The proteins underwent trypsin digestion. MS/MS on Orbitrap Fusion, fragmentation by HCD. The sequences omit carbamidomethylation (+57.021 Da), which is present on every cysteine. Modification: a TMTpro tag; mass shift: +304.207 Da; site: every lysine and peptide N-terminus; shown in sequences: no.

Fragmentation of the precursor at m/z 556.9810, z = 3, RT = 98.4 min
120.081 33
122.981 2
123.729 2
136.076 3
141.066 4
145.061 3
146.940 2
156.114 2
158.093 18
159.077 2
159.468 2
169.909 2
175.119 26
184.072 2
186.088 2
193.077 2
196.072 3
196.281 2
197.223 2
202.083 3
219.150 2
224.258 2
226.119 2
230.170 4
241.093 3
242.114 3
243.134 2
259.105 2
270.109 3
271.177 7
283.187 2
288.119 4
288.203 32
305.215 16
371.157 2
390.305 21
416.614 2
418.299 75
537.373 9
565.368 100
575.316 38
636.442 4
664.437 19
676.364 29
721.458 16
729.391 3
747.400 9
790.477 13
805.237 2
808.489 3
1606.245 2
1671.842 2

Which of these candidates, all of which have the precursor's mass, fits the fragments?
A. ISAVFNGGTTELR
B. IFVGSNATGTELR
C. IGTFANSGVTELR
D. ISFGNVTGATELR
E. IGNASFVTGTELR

It's B: IFVGSNATGTELR. Matches (b and y ions) = 4 for A, 10 for B, 3 for C, 4 for D and 5 for E.

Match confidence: high
Matched peaks: b2+ at 565.368; b1+ at 418.299; y5+ at 575.316; F immonium at 120.081; y2+ at 288.203; y6+ at 676.364; y1+ at 175.119; a1+ at 390.305; b3+ at 664.437; y1-NH3+ at 158.093; cleaved tag at 305.215; b4+ at 721.458; b5-H2O+ at 790.477; a2+ at 537.373; y7+ at 747.400; y2-NH3+ at 271.177; a3+ at 636.442; internal TG-H2O at 141.066; internal GTE at 288.119; internal GSN-H2O at 241.093; internal GS at 145.061; y7-H2O+ at 729.391; b5+ at 808.489; internal GTE-H2O at 270.109; internal SN at 202.083; internal EL at 243.134; internal TG at 159.077; internal NA at 186.088; internal GSN at 259.105; internal SN-H2O at 184.072